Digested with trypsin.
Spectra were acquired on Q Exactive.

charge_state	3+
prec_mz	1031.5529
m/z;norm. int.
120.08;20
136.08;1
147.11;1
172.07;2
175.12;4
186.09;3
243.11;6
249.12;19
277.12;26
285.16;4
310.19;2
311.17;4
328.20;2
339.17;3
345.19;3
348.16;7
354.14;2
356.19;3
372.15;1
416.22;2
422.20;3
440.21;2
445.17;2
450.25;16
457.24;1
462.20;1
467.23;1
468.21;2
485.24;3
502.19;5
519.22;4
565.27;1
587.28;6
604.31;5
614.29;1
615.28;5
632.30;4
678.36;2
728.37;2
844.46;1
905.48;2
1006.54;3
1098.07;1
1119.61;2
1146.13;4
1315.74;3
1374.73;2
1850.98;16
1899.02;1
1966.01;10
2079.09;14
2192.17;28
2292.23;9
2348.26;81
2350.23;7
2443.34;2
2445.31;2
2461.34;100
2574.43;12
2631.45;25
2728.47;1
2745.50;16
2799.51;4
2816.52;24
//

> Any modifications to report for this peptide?
No, none.

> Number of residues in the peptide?
Residue count: 27.

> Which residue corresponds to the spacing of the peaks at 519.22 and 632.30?
The gap comes to 113.08. The residue that fits is leucine or isoleucine (L/I), residue mass 113.08.

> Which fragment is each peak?
y1 at 175.12, y3 at 450.25, y4 at 565.27, y5 at 678.36, y7 at 905.48, y8 at 1006.54, y9 at 1119.61, y11 at 1315.74, y14²⁺ at 844.46, y15 at 1850.98, y16 at 1966.01, y17 at 2079.09, y18 at 2192.17, y19²⁺ at 1146.13, y20 at 2348.26, y21 at 2461.34, y22 at 2574.43, y23 at 2631.45, y24 at 2745.50, y25 at 2816.52, b2 at 277.12, b3 at 348.16, b4 at 462.20, b5 at 519.22, b6 at 632.30, y21-H2O at 2443.34, y24-NH3 at 2728.47, y25-NH3 at 2799.51, b4-NH3 at 445.17, b5-NH3 at 502.19, b6-H2O at 614.29, b6-NH3 at 615.28, b7-NH3 at 728.37, a2 at 249.12, a6 at 604.31, int. NG at 172.07, int. ANG at 243.11, int. NGI at 285.16, int. ANGI at 356.19, int. EANG at 372.15, F immonium at 120.08, Y immonium at 136.08

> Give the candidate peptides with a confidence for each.
- FEANGIIGVLLDYSREPVLTNIIDQFR (prob. 99%)

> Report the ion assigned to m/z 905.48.
The annotation at m/z 905.48 is y7, which stands for the last 7 residues (NIIDQFR), charge 1+.

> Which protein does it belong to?
Uncharacterized protein YddK (yddK, P96648), residues 9 to 35.

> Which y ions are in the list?
y1, y3, y4, y5, y7, y8, y9, y11, y14, y15, y16, y17, y18, y19, y20, y21, y22, y23, y24 and y25.